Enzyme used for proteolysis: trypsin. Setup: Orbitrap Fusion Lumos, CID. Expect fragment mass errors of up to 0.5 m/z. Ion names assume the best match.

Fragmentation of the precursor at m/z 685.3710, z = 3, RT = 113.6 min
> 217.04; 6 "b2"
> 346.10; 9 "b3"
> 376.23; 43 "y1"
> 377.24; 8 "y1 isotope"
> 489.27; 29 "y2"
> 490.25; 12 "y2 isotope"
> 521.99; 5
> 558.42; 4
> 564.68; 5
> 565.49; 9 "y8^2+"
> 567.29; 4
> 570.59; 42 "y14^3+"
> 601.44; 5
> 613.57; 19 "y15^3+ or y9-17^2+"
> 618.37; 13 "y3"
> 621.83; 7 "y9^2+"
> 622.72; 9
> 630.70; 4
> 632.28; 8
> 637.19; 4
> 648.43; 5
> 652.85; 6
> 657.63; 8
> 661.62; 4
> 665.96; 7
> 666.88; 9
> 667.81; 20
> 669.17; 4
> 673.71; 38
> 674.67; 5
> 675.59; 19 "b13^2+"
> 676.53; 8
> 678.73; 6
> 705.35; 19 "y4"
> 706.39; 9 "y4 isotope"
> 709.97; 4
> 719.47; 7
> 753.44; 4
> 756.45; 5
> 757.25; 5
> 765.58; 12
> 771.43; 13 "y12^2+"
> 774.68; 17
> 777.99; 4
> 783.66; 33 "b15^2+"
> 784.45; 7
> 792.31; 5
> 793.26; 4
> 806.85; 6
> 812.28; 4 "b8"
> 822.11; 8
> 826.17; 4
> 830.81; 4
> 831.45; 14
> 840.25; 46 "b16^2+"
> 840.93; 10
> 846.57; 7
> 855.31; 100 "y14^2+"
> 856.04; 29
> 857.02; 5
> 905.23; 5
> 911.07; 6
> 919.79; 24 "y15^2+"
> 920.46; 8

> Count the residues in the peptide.
A total of 17 residues.

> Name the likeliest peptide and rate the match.
* SEEPAGQILSHLSSELK(tmt), high